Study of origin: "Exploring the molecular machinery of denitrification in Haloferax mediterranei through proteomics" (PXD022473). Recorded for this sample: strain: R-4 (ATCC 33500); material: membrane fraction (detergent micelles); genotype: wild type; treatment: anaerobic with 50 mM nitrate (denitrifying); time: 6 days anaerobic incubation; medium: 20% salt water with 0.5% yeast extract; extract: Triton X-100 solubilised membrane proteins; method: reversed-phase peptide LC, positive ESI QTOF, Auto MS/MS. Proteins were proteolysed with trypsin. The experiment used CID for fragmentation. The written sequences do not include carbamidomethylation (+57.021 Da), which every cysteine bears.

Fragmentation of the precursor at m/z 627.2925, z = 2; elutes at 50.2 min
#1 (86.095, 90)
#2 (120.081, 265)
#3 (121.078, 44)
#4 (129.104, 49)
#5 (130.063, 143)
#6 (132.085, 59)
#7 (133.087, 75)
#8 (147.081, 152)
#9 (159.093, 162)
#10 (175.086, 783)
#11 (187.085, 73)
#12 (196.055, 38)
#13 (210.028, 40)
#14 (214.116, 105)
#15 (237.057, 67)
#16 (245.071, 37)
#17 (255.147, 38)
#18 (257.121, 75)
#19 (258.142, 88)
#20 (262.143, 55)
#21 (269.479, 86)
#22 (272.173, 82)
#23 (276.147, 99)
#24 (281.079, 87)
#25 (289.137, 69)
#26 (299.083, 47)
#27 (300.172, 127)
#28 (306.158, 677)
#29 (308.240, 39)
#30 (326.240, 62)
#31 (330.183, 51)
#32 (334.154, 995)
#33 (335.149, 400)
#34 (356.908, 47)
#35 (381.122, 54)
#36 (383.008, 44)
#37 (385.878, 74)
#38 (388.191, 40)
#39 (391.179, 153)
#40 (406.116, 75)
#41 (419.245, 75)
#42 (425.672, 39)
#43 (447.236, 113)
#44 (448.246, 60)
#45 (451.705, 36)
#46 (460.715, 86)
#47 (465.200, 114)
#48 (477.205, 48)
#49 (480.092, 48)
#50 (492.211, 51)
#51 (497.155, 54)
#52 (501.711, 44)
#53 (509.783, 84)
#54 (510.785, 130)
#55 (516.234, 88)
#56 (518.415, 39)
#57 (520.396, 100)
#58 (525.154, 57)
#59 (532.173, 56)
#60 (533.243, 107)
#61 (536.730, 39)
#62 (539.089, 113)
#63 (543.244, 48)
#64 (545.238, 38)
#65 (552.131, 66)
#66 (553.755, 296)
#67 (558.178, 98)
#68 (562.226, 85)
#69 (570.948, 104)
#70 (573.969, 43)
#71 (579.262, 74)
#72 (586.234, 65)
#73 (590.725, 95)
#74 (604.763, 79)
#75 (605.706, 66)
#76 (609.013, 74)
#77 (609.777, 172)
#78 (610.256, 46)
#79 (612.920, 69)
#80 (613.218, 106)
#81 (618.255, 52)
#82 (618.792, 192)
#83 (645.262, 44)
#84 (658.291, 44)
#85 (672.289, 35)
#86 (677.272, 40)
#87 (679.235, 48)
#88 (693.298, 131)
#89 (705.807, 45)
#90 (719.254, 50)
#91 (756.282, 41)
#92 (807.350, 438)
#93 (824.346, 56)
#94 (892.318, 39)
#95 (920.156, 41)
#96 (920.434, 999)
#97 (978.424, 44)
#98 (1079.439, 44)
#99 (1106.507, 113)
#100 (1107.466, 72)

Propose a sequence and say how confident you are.
FWLNNSTDEK [99%]

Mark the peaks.
920.434  y8
334.154  b2
306.158  a2
807.350  y7
553.755  y9++
120.081  imm(F)
159.093  imm(W)
391.179  y3
693.298  y6
447.236  b3
1106.507  y9
86.095  imm(L/I)
258.142  y2-H2O
460.715  y8++
562.226  y5-NH3
419.245  a3
579.262  y5
1107.466  b9
978.424  b8
658.291  b5-NH3
545.238  y9-NH3++
451.705  y8-H2O++